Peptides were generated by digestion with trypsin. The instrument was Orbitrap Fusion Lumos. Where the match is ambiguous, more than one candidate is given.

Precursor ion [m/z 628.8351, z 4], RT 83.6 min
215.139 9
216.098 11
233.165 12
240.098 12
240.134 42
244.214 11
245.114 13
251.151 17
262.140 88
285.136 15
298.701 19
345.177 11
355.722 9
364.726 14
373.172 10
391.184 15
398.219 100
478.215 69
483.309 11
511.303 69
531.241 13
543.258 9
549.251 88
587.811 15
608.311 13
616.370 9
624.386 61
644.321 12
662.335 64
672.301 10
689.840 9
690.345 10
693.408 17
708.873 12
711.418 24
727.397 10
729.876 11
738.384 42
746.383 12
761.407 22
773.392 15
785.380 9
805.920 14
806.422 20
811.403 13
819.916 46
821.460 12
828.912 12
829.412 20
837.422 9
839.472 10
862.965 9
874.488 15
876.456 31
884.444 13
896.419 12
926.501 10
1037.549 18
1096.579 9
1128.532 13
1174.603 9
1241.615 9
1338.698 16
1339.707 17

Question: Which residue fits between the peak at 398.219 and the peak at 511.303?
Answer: Gap of 113.084 observed, consistent with residue mass 113.084 for leucine or isoleucine (L/I).

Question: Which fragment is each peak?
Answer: 398.219: b3, 549.251: y5, 262.140: y2, 478.215: y4, 511.303: b4, 662.335: y6, 624.386: b5, 819.916: b13^2, 738.384: b12^2, 876.456: b14^2, 711.418: b6, 761.407: y7, 829.412: y14-NH3^2 13C, 1037.549: y9, 693.408: b6-H2O, 251.151: internal HL, 1339.707: b11 13C, 1338.698: b11, 285.136: internal FH, 391.184: y3, 587.811: y10^2, 773.392: y13^2, 874.488: y8, 531.241: y5-H2O, 811.403: b13-NH3^2, 245.114: y2-NH3, 828.912: y14-NH3^2, 821.460: b7-H2O, 233.165: a2, 644.321: y6-H2O, 708.873: y12^2, 345.177: internal SEK, 483.309: a4, 729.876: b12-NH3^2, 216.098: internal SQ, 839.472: b7, 373.172: y3-H2O, 837.422: y14^2, 1174.603: y10, 1096.579: b9, 543.258: internal IEHY

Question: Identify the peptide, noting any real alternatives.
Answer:
- LFHLLSQQEIEHYLVLASEKD 0.99

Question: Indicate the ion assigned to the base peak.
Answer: Identity of m/z 398.219: b3 - the first 3 residues (LFH), charge 1+.

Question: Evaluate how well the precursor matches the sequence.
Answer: m/z (calc) = 628.8325; error = +4.1 ppm.

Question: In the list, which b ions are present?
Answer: b3, b4, b5, b6, b7, b9, b11, b12, b13 and b14.